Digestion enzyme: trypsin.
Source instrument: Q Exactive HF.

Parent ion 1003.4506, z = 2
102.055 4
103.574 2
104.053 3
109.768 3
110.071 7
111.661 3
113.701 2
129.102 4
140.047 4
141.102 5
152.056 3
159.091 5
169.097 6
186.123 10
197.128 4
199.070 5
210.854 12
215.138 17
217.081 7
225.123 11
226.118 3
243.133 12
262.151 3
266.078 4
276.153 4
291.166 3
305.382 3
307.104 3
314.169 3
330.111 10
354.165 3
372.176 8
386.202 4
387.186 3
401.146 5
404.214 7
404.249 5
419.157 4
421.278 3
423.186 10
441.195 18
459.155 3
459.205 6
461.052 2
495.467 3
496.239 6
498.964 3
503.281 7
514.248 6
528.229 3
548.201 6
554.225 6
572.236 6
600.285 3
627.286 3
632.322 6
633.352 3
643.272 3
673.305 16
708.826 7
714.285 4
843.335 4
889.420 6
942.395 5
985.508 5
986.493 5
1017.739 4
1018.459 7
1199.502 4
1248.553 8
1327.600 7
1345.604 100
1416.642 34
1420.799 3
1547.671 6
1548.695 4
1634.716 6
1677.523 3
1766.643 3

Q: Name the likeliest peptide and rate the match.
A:
- EIESMAPTEEQEEVQEK, probability 0.99

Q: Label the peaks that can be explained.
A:
102.055	a1
104.053	imm. M
129.102	y1-H2O
141.102	int. AP-CO
169.097	int. AP
199.070	int. ES-H2O
215.138	a2
217.081	int. ES
225.123	b2-H2O
243.133	b2
276.153	y2
354.165	b3-H2O
372.176	b3
386.202	y3-H2O
387.186	y3-NH3
404.214	y3
419.157	int. ESMA
441.195	b4-H2O
459.205	b4
503.281	y4
572.236	b5-H2O
632.322	y5
643.272	b6-H2O
673.305	y11(2+)
708.826	y12(2+)
889.420	y7
1018.459	y8
1248.553	y10
1327.600	y11-H2O
1345.604	y11
1416.642	y12
1547.671	y13
1634.716	y14